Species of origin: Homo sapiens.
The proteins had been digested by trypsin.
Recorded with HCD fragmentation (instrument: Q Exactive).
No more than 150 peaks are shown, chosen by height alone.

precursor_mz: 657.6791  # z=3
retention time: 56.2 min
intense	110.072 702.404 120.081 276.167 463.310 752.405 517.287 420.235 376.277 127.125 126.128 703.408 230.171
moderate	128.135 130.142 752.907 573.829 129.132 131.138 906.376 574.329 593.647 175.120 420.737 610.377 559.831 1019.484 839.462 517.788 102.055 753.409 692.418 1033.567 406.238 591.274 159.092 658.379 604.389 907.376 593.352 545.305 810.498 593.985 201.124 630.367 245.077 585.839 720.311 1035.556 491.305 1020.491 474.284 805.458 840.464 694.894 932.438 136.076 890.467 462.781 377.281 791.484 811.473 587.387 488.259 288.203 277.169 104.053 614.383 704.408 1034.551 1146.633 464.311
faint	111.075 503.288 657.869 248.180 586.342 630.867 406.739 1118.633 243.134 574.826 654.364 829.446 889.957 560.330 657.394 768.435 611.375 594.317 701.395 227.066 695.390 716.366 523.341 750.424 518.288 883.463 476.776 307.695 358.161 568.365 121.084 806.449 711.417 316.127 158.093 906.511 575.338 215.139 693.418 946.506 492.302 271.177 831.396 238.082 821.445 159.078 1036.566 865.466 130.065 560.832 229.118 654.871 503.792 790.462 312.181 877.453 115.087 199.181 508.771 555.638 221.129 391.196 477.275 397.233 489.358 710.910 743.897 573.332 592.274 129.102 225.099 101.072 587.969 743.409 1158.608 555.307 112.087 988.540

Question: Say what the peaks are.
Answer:
- y1, 175.120
- y2, 276.167
- y3, 391.196
- y5, 591.274
- y6, 720.311
- y8, 1019.484
- b4, 702.404
- b5, 839.462
- b5²⁺, 420.235
- b6²⁺, 476.776
- y1-NH3, 158.093
- b5-H2O, 821.445
- b13-H2O²⁺, 889.957
- a5, 811.473
- imm(E), 102.055
- imm(H), 110.072
- imm(R-NH3), 112.087
- imm(F), 120.081
- imm(W), 159.092
- tag ion, 230.171
- reporter, 126.128
- reporter, 127.125
- reporter, 128.135
- reporter, 129.132
- reporter, 130.142
- reporter, 131.138
- imm(H) isotope, 111.075
- imm(F) isotope, 121.084
- y2 isotope, 277.169
- b5²⁺ isotope, 420.737
- b6²⁺ isotope, 477.275
- y5 isotope, 592.274
- b4 isotope, 703.408
- b4 2nd isotope, 704.408
- b5 isotope, 840.464
- b13-H2O²⁺ isotope, 890.467
- y8 isotope, 1020.491

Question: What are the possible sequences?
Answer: (+229.16)-PFLDHLIWEAEDTR, probability 99%

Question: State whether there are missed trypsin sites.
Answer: None were missed.

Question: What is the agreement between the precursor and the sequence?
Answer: Computed m/z 657.6773, giving +2.7 ppm error.

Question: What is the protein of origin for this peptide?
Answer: Laminin subunit beta-2 (LAMB2, P55268), residues 562 to 575.